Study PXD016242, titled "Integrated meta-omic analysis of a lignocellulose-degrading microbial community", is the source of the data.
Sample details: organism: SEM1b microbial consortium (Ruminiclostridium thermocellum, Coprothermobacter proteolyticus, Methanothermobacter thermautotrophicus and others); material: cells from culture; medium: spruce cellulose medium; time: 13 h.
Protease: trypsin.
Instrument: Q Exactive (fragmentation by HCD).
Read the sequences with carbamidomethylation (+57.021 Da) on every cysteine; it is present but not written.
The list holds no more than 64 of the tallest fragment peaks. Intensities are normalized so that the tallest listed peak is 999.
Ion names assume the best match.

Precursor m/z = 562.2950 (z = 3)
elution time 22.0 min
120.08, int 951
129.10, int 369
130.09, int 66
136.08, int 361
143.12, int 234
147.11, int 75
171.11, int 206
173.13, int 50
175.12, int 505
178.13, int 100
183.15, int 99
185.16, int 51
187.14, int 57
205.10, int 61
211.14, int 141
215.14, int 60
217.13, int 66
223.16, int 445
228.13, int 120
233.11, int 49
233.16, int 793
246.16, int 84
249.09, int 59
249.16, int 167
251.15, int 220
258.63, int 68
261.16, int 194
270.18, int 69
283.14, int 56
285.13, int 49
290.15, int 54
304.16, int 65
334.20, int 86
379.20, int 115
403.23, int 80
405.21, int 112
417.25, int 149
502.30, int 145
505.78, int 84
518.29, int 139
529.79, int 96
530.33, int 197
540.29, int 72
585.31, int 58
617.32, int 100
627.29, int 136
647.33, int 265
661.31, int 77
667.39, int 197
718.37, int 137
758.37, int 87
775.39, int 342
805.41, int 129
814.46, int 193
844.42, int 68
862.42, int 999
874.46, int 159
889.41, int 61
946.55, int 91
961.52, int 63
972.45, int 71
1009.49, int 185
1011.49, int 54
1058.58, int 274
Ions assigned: 175.12 (y1); 304.16 (y2); 417.25 (y3); 530.33 (y4); 667.39 (y5); 334.20 (y5^2); 814.46 (y6); 961.52 (y7); 1058.58 (y8); 529.79 (y8^2); 251.15 (b2); 627.29 (b5); 585.31 (y9-NH3^2); 223.16 (a2); 120.08 (immonium F)
Best hit: HITM(+15.99)QPFFHILER, firm, 99%
Mods: oxidation on M4
Theoretical neutral mass: 1683.8555 Da
Precursor error: +4.5 ppm
Explained intensity: 33%
Bonds covered: 9 of 12
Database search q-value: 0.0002
From protein: CRISPR-associated protein, TM1812 family (Cthe_3215, A3DKD1)
Protein positions: 256-268
Stretches of unproven order: H1-I2, T3-Q5